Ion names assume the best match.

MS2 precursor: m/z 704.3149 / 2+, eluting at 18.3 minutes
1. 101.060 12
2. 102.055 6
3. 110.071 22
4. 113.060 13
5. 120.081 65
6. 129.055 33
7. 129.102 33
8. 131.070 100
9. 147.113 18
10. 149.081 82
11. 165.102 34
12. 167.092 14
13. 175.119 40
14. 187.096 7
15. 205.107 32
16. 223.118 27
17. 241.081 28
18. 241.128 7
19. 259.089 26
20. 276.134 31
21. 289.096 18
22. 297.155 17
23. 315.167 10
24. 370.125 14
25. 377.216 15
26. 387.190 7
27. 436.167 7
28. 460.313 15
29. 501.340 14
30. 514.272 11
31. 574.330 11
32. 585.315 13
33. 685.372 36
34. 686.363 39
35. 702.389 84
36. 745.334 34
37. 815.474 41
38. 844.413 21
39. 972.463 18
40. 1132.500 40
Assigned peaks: 175.12: y1; 377.22: y3; 514.27: y4; 585.32: y5; 745.33: y6; 844.41: y7; 972.46: y8; 1132.50: y9; 276.13: b2; 436.17: b3; 110.07: imm(H); 120.08: imm(F)
Candidates:
* FQC[+57.0215]QVC[+57.0215]AHTTR, 0.99
Formula: C57H90N20O18S2
Monoisotopic mass: 1406.6183 Da
Mass error: -2.2 ppm
Matched intensity: 29%
Cleavages seen: 8 of 10
Protein: DNA replication licensing factor MCM4 (MCM4, P33991)
Location: 304-314
Protein's organism: Homo sapiens
Neutral mass: 1406.615 Da
Order taken from the database: F1-Q2

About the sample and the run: Species of origin: Homo sapiens. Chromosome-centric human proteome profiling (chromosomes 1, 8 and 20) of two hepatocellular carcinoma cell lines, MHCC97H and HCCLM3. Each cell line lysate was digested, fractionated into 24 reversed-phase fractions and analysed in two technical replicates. Sample conditions: run type: fraction series; strain: MHCC97H; material: cells; health: hepatocellular carcinoma; method: Q Exactive, data-dependent LC-MS/MS. The fragmentation method was HCD.